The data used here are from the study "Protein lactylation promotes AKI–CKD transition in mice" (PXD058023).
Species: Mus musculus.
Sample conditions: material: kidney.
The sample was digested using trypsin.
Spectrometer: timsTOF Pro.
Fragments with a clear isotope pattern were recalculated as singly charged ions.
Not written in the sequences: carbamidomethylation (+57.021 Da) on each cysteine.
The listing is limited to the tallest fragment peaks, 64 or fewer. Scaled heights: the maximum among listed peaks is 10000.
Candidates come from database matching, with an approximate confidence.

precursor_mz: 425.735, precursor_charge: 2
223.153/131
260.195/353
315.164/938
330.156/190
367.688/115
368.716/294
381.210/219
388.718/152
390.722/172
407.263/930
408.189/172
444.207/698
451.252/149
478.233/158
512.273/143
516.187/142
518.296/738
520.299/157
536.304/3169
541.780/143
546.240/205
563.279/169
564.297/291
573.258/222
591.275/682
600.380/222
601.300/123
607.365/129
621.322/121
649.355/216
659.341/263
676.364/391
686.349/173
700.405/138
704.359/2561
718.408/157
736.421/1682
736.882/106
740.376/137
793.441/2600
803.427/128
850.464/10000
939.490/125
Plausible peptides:
* GGK[Lactyl]EFLK (confidence 75%)
Precursor neutral mass: 849.455 Da
Assigned peaks:
260.20 y2
315.16 b3
368.72 y5 2+
407.26 y3
444.21 b4
518.30 y4-H2O
536.30 y4
563.28 a5
573.26 b5-H2O
591.28 b5
676.36 a6
686.35 b6-H2O
704.36 b6
718.41 y5-H2O
736.42 y5
793.44 y6
850.46 prec